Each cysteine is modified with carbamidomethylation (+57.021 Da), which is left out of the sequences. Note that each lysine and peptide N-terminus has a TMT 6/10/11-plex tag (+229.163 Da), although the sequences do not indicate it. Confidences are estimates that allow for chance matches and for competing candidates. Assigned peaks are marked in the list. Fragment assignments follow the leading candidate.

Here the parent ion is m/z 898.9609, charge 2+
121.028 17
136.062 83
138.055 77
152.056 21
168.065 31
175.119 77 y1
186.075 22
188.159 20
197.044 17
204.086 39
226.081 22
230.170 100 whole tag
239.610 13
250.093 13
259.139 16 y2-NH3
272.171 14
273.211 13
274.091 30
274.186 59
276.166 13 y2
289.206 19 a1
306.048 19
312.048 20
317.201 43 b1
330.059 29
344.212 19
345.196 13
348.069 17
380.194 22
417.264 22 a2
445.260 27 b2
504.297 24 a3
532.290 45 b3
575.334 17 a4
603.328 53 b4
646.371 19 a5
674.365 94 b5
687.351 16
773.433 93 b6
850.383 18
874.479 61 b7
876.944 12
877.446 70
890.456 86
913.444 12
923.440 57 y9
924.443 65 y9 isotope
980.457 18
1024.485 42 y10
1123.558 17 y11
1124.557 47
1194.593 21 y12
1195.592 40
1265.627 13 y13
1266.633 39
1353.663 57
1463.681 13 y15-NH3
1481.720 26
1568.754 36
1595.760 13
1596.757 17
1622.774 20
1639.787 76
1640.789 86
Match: SQSAAVTPSSTTSSTR [very strong]
Formula: C69[13C]4H126N21[15N]O30; Precursor mass error: -2.4 ppm; Cleavages seen: 9 of 15; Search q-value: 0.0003; From protein: Proteasomal ubiquitin receptor ADRM1 (ADRM1, Q16186); Protein's organism: Homo sapiens; Residues whose order the peaks leave open: P8-S14

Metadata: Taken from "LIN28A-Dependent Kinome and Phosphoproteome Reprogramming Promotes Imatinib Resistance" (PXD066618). Source organism: Homo sapiens. Sample details: material: cells; medium: IMDM with GlutaMAX and 10% fetal bovine serum; extract: pSer/pThr phosphopeptides (Ti4+-IMAC). Enzyme: trypsin. How were the spectra acquired? On Q Exactive Plus, using HCD.